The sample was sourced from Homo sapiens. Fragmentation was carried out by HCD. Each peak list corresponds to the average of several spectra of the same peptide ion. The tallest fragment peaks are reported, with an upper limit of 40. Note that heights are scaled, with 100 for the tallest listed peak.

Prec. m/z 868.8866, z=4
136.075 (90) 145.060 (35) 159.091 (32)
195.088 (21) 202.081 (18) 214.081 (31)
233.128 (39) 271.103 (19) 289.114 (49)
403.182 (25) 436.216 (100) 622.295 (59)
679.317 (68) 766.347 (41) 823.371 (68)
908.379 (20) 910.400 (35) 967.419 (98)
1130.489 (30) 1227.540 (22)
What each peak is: 136.075 -> Imm-Y | 145.060 -> b2 | 159.091 -> Imm-W | 195.088 -> int(HG) | 202.081 -> b3 | 289.114 -> int(GSGS) | 403.182 -> y8-H2O++ | 436.216 -> y4 | 622.295 -> y5 | 679.317 -> y6 | 766.347 -> y7 | 823.371 -> y8 | 910.400 -> y9 | 967.419 -> y10 | 1130.489 -> y11 | 1227.540 -> y12
Assignment: GSGQSPSPSRGRHGSGSGQSSSYGPYGSGSGWSSSR
Conf.: high, 90%
Formula: C140H210N50O55
Explained intensity: 88%
Bond coverage: 11 of 35
Residues the ladder does not order: G1-S2, Q4-G24, S33-R36